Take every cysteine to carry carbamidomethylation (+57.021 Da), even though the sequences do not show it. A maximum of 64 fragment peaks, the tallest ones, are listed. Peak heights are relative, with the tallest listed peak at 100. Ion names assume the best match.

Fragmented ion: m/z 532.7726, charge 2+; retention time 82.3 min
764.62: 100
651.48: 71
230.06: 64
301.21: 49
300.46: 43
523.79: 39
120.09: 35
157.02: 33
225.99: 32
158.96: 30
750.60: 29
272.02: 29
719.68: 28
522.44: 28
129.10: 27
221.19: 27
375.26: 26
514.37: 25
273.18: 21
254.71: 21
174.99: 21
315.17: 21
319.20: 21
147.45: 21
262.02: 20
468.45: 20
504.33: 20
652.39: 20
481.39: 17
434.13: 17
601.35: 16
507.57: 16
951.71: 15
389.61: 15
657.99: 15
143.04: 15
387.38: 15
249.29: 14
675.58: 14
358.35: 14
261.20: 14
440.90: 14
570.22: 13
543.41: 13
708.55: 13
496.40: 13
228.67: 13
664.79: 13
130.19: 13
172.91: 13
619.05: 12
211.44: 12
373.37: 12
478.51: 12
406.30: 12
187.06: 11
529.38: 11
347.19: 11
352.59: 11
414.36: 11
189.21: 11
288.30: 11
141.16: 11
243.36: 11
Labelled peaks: y(1) (174.99); y(3) (375.26); y(4) (522.44); y(5) (651.48); y(6) (764.62); b(1) (158.96); b(2) (230.06); b(3) (301.21); b(4) (414.36); b(5) (543.41); y(1)-H2O (157.02); y(4)-H2O (504.33); y(2) or y(4)^2+ (262.02); parent-H2O^2+ (523.79); F immonium (120.09); y(5) M+1 (652.39)
First choice: [+43.0058]-DAAIEFISR [90%]
Modified residues: carbamylation on the N-terminus | Formula: C46H73N13O16 | Share of listed intensity explained: 41% | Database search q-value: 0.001

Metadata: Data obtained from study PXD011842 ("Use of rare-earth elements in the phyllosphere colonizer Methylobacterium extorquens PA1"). Sample species: Methylorubrum extorquens PA1. Experimental condition: strain: PA1; material: bacterial cells. The proteins had been digested by trypsin. Spectra from Orbitrap Fusion, fragmentation method HCD. Low-resolution MS/MS; allow 0.5 m/z on fragment masses.